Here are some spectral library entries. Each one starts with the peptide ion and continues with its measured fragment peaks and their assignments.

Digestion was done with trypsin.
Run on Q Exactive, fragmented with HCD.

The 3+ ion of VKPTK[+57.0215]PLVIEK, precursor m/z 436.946
91.055   1; 101.108   1 Imm-K; 102.055   4 Imm-E; 110.071   3
120.081   1; 129.066   2; 129.102   100 y1-H2O; 130.086   6 y1-NH3
136.076   19; 141.102   4; 143.118   2; 147.076   3
147.113   10 y1; 159.113   1; 169.097   5; 171.113   5
173.128   2; 175.119   4; 183.149   3; 185.165   1
186.124   9; 187.144   2; 192.102   4; 199.108   4
199.180   1; 201.123   2; 204.134   3; 211.144   4 b2-NH3
213.160   1; 228.170   3 b2; 230.150   3; 237.123   3
240.134   2; 246.156   2; 258.145   5 y2-H2O; 268.165   3
270.144   2; 276.155   4 y2; 310.212   4; 315.165   1
327.203   3; 333.177   1; 349.726   2 y6^2+; 384.224   3
389.238   2 y3; 404.727   1; 442.284   1 y7^2+; 446.260   1
488.310   1 y4; 490.287   2; 492.806   1 y8^2+; 496.277   2
512.821   1; 541.334   12 y9^2+; 543.325   1; 552.341   1
595.347   1; 596.348   1; 601.390   1 y5; 604.313   1
605.315   4; 606.317   5; 658.364   1; 693.429   2
697.393   1; 698.445   6 y6; 706.359   2; 707.365   4
755.465   4; 883.562   1 y7; 984.609   2 y8
Match probability: 0.90

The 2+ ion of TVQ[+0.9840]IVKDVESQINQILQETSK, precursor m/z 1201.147
169.133   7; 171.112   6; 173.128   31 a2; 175.118   26
183.113   7 b2-H2O; 183.149   7; 185.091   8; 186.087   7
187.107   8; 197.128   16; 199.107   6; 201.123   54 b2
213.086   9; 215.139   23 int(Q[+0.9840]I-CO); 226.118   8; 227.102   14
227.175   6 int(IL); 228.134   27 int(IN); 228.170   7 int(VK); 229.118   13 int(VQ[+0.9840])
230.076   16; 234.144   8 y2; 242.149   15 int(QI); 243.133   17 int(Q[+0.9840]I)
244.129   8 int(KD); 258.108   6 int(QE); 261.124   6; 283.103   6
283.142   7; 286.139   15; 301.114   17; 311.137   6
312.154   8 b3-H2O; 325.187   7; 330.165   100 b3; 335.192   16 y3
339.166   8; 341.218   18; 342.201   6 int(VQ[+0.9840]I); 357.176   14
357.213   6; 371.191   6 int(LQE); 382.170   6; 400.183   8
400.266   14; 415.255   8 a4; 425.238   6 b4-H2O; 428.249   6
443.250   51 b4; 464.235   21 y4; 470.187   6; 470.296   6 int(Q[+0.9840]IVK)
471.190   6; 524.306   7 b5-H2O; 527.317   7; 547.305   7
575.268   7 y5-NH3; 583.271   15; 583.380   6; 589.343   8
591.319   6; 592.291   29 y5; 628.342   6; 661.296   29
698.369   6; 705.378   34 y6; 711.413   46; 785.436   17 b7
816.408   62; 817.409   64; 867.503   16; 884.507   17 b8
929.494   7 y8-NH3; 930.486   29 y16^2+; 981.584   6; 1013.545   8 b9
1060.566   25 y9; 1100.607   7; 1101.589   22; 1173.646   7 y10
1192.621   7 parent-NH3^2+; 1193.136   14; 1204.539   7; 1286.703   9
1288.695   7; 1291.638   6; 1366.599   8; 1388.744   26 y12
1513.867   6; 1517.768   14 y13; 1518.777   18 y13 isotope; 1549.776   29
1584.834   7; 1616.847   7 y14; 1617.813   7; 1697.929   6
1731.871   23 y15; 1813.905   9; 1842.972   7; 1859.965   20 y16
Match probability: 0.99

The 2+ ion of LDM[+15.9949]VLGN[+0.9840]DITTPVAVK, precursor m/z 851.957
120.081   41; 129.102   70 y1-H2O; 130.086   20 y1-NH3; 136.076   39
147.113   42 y1; 157.133   9; 159.091   16; 169.134   14
171.076   9; 171.113   9; 173.128   12; 175.119   27
180.102   95; 183.113   9; 183.149   15; 185.129   9
185.165   11; 186.087   10; 187.144   9; 197.128   22
199.180   12; 201.123   28 a2; 211.144   11; 213.160   11
215.139   14; 218.150   11; 219.116   22; 226.118   11
226.155   18; 227.175   13; 228.134   14; 229.118   25 b2
232.140   12; 237.123   14; 243.134   10; 244.165   100
247.111   16; 249.090   26; 258.145   9; 261.127   47
263.070   32; 268.166   26; 279.097   13; 284.197   11
286.176   16; 298.176   11; 312.155   9 b3-CH4SO; 317.219   15 y3
320.127   16; 330.112   11; 332.193   31; 344.163   19
357.250   11; 360.195   10; 362.138   21; 362.174   22
367.234   16; 372.158   10; 376.153   90 b3; 380.145   13
397.208   16; 415.201   23; 433.211   39; 445.277   24
447.227   20 a4; 475.222   33 b4; 510.292   12; 513.340   56 y5
560.306   20; 631.340   9; 636.308   14; 650.288   15
715.435   11 y7; 745.383   20; 753.450   35; 776.318   13
812.323   11; 821.427   21; 822.308   12; 828.516   13 y8
840.319   31; 874.427   21; 889.404   19; 943.547   9 y9
953.403   43; 987.511   29; 1058.551   72; 1060.572   12
1115.595   66 y11; 1157.617   40; 1161.481   13; 1228.682   38 y12
1270.700   20; 1285.600   12; 1341.745   10; 1349.603   28
1361.650   9; 1398.687   9; 1442.786   21; 1462.686   16
Match probability: 0.98

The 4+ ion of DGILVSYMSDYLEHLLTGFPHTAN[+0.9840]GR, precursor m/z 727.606
201.123   7; 213.159   15 int(LV); 215.139   4 int(LT); 219.112   11
223.107   50 int(SY-CO); 226.118   9; 227.175   6 int(IL); 228.134   7
229.118   4; 232.140   48 y2; 235.118   7 int(PH); 240.134   4
242.149   6; 243.133   4 int(LE); 249.159   6; 251.102   25 int(SY)
251.150   5 int(HL); 254.150   4; 258.144   23 a3; 267.117   8
284.196   4 int(GIL); 286.139   100 b3; 311.207   7; 328.659   6 y6^2+
332.160   6; 333.192   6; 334.106   6 int(MSD); 339.202   4
340.187   8; 357.176   5; 366.130   4 int(SDY); 368.179   8 y7-H2O^2+
377.185   19 y7^2+; 380.192   7 int(LEH); 385.207   5; 399.223   27 b4
418.205   6 y4; 470.297   5 a5; 486.303   9; 493.277   5 int(LEHL)
497.169   4 int(YMSD); 498.293   4 b5; 519.252   18 y5; 525.265   7
529.754   6 y10^2+; 586.297   5 y11^2+; 609.979   5; 642.839   5 y12^2+
656.309   11 y6; 658.351   10; 677.000   7 y18^3+; 680.370   6
688.374   8; 688.631   7; 711.365   11 y13^2+; 720.676   8 y19^3+
721.010   14 y19^3+ isotope; 722.387   4; 742.748   10; 745.316   5
753.362   50 y7; 760.439   5; 775.029   7 y20^3+; 775.886   4 y14^2+
776.386   9; 804.043   5 y21^3+; 804.374   9 y21^3+ isotope; 805.421   10
832.424   5 y15^2+; 832.495   6; 858.399   9; 861.475   5
862.143   7; 876.356   5; 885.490   6; 893.488   11
894.469   5; 903.531   6; 913.960   8 y16^2+; 942.029   4
957.453   16 y9; 964.521   6; 971.478   11 y17^2+; 989.438   5
1006.485   6 y18-NH3^2+; 1014.991   15 y18^2+; 1015.488   29 y18^2+ isotope; 1040.587   4
1041.590   6; 1058.500   26 y10; 1080.513   22 y19^2+; 1113.120   5
1113.633   9; 1162.547   5; 1171.586   25 y11; 1205.561   14 y21^2+
1239.539   5; 1284.670   14 y12; 1421.727   7 y13; 1550.774   5 y14
Match probability: 0.99

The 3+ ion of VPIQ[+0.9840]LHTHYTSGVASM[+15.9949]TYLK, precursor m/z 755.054
169.134   50 a2; 183.149   100; 187.144   26; 197.128   60 b2
209.140   8; 211.144   40; 215.139   14; 237.123   11
237.135   10; 239.114   22; 243.134   8; 249.160   8
251.150   12; 259.075   16; 260.197   29 y2; 265.118   11
301.129   9; 318.112   8; 340.187   45 int(PIQ[+0.9840]); 343.234   11
380.193   13 int(Q[+0.9840]LH); 391.718   8; 400.724   27; 414.722   28
422.138   12; 423.260   18 y3; 439.255   19 b4; 450.260   11
453.272   16 int(PIQ[+0.9840]L); 464.257   17 b8^2+; 482.257   17; 496.254   19
524.310   19 y4; 531.791   8; 532.292   9; 537.772   17
545.788   8 b9^2+; 546.778   20; 562.335   7; 590.338   10
596.312   10 b10^2+; 607.349   8 y5-CH4SO; 609.798   17; 618.804   19
654.340   11; 659.333   13 b12-H2O^2+; 668.337   18 b12^2+; 673.367   11
691.380   7 int(PIQ[+0.9840]LHT); 694.376   17 y6-CH4SO; 700.697   9; 701.031   17
703.864   10; 704.360   13; 716.027   9; 716.362   13
722.030   24 y19^3+; 722.364   35 y19^3+ isotope; 738.363   9; 758.376   32 y6
765.414   32 y7-CH4SO; 824.412   8 y15-CH4SO^2+; 828.437   18; 829.412   55 y7
845.454   11; 847.906   8; 856.408   13 y15^2+; 880.953   8 y16-CH4SO^2+
912.951   13 y16^2+; 921.508   16 y9-CH4SO; 927.513   10 b8; 928.484   14 y8
936.969   11; 945.471   11 y17-CH4SO^2+; 945.973   20 y17-CH4SO^2+ isotope; 953.458   9
968.468   14 y9-NH3; 972.496   12; 973.500   16; 977.473   29 y17^2+
985.502   25 y9; 1002.015   19 y18-CH4SO^2+; 1008.538   26 y10-CH4SO; 1025.001   9 y18-H2O^2+
1026.002   13; 1034.015   22 y18^2+; 1034.516   31 y18^2+ isotope; 1050.543   9 y19-CH4SO^2+
1051.044   13 y19-CH4SO^2+ isotope; 1072.534   35 y10; 1082.541   16 y19^2+; 1109.584   31 y11-CH4SO
1165.612   14; 1173.583   42 y11; 1272.650   18 y12-CH4SO; 1336.652   23 y12
1409.708   9 y13-CH4SO; 1473.703   8 y13; 1474.711   9 y13 isotope; 1575.765   8
Match probability: 0.99